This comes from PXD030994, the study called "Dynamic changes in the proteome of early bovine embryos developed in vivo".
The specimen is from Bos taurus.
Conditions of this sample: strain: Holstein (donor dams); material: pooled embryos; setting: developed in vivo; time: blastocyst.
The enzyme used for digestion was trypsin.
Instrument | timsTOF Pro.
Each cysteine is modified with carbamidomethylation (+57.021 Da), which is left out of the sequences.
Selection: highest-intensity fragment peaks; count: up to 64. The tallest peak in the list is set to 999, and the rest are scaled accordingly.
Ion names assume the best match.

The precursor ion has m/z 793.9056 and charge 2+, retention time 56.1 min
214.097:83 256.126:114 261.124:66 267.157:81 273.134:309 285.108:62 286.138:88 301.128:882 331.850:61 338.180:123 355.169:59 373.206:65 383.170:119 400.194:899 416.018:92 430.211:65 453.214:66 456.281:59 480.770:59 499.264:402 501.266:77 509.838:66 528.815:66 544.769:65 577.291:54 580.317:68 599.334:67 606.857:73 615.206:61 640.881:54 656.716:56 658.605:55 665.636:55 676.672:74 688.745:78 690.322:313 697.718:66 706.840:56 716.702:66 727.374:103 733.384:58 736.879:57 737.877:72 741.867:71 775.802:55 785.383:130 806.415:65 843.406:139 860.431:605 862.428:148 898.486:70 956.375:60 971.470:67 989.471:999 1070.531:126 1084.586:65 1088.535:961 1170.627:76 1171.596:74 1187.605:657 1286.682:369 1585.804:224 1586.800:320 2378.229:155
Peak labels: a2 = 273.134 | int VEG = 286.138 | b2 = 301.128 | y2 = 338.180 | b3-NH3 = 383.170 | b3 = 400.194 | b4 = 499.264 | y9 2+ = 544.769 | b5-H2O = 580.317 | y5 = 690.322 | b12 2+ = 706.840 | b6 = 727.374 | y12 2+ = 736.879 | prec-NH3 2+ = 785.383 | y7-NH3 = 843.406 | y7 = 860.431 | y8-H2O = 971.470 | y8 = 989.471 | y9-H2O = 1070.531 | y9 = 1088.535 | y10 = 1187.605 | y11 = 1286.682 | prec = 1586.800
Assignment: NWVVVEGLNTHYR (99%)
Precursor error: -2.2 ppm; Explained intensity: 72%; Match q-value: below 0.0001; Protein: Large ribosomal subunit protein uL24m (MRPL24, Q3SYS0); Protein positions: 84-96; Stretches of unproven order: G7-L8, N9-H11